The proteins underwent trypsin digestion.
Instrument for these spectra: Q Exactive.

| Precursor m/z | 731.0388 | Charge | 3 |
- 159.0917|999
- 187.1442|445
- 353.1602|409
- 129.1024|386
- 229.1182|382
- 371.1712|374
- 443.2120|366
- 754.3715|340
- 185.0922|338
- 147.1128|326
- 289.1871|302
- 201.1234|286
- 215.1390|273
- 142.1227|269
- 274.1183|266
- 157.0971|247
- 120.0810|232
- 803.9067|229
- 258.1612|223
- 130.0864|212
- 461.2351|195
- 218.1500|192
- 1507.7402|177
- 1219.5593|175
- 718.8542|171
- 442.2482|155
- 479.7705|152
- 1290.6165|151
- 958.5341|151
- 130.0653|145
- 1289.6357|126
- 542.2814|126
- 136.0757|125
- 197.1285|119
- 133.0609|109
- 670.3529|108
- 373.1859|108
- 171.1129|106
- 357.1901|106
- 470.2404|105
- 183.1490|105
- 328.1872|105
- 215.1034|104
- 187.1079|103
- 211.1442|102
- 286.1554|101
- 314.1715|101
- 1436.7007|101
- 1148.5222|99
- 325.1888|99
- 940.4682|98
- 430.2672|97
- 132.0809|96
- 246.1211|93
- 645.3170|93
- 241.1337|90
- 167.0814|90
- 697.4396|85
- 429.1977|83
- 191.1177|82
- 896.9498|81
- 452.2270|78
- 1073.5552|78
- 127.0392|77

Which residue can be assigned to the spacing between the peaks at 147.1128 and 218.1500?
The difference is 71.0372, which corresponds to alanine (A), residue mass 71.0371.

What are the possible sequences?
ITPSWVAFTDDERLVGDAAK
P(correct): 0.99

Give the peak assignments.
y1 (147.1128), y2 (218.1500), y3 (289.1871), y5 (461.2351), y9 (958.5341), y9(2+) (479.7705), y10 (1073.5552), y12 (1289.6357), y12(2+) (645.3170), y13 (1436.7007), y13(2+) (718.8542), y14 (1507.7402), y14(2+) (754.3715), y15(2+) (803.9067), y16(2+) (896.9498), y17(2+) (940.4682), b2 (215.1390), y1-H2O (129.1024), y1-NH3 (130.0864), y2-NH3 (201.1234), b2-H2O (197.1285), a2 (187.1442), int VG (157.0971), int PS-H2O (167.0814), int VA (171.1129), int PS (185.0922), int WV-CO (258.1612), int SW (274.1183), int WV (286.1554), int PSW-H2O (353.1602), int WVA (357.1901), int PSW (371.1712), int SWV (373.1859), int PSWV (470.2404), immonium F (120.0810), immonium W (159.0917)

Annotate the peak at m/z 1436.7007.
At m/z 1436.7007: y13, corresponding to the last 13 residues (FTDDERLVGDAAK), charge 1+.

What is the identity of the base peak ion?
What appears at m/z 159.0917 is immonium W, namely the immonium ion of tryptophan.

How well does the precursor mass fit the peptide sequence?
The expected m/z is 731.0392, making the error -0.5 ppm.

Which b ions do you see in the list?
b2.